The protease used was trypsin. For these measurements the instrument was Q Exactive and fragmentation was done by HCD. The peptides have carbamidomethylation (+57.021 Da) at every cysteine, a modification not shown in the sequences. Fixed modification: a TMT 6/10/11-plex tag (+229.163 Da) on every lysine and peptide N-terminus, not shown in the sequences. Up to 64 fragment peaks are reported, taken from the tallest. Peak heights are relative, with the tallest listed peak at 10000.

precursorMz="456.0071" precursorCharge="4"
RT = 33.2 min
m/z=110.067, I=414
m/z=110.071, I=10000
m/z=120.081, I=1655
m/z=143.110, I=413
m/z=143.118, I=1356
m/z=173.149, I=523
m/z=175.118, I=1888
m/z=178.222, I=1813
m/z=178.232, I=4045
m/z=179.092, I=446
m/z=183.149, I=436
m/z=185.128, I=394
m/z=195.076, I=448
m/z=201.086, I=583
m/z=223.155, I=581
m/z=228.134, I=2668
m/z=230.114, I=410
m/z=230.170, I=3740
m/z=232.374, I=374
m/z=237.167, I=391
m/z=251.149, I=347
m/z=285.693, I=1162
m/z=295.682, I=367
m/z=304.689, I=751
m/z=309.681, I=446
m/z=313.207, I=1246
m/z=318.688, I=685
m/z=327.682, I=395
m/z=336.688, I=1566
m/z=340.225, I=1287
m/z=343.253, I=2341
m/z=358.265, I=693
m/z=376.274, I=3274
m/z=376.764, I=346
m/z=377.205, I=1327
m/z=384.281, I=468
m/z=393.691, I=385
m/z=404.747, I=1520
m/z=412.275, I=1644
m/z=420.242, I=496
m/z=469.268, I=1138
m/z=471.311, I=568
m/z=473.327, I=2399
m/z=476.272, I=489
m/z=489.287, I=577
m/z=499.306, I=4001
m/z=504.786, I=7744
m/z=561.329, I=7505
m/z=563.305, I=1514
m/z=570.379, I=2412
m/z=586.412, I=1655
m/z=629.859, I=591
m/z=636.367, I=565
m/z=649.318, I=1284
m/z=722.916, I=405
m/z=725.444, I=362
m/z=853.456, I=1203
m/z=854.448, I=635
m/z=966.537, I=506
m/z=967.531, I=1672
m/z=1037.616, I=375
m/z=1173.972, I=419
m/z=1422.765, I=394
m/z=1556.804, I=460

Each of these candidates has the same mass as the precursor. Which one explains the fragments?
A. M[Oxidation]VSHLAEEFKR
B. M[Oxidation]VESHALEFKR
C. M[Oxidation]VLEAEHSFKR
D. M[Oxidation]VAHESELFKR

Option: A; peptide: M[Oxidation]VSHLAEEFKR. Matched b and y ions by option: 11 for A, 6 for B, 5 for C and 5 for D.

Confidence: 0.99
Annotated peaks: y1 175.118, y3++ 340.225, y4++ 404.747, y5++ 469.268, y6++ 504.786, y7++ 561.329, y8++ 629.859, y8+++ 420.242, b1 377.205, b2 476.272, b3 563.305, b2-CH4SO 412.275, b3-CH4SO 499.306, b4-CH4SO 636.367, int LA 185.128, int AE 201.086, int HL-CO 223.155, int HL 251.149, Imm-H 110.071, Imm-F 120.081, intact tag 230.170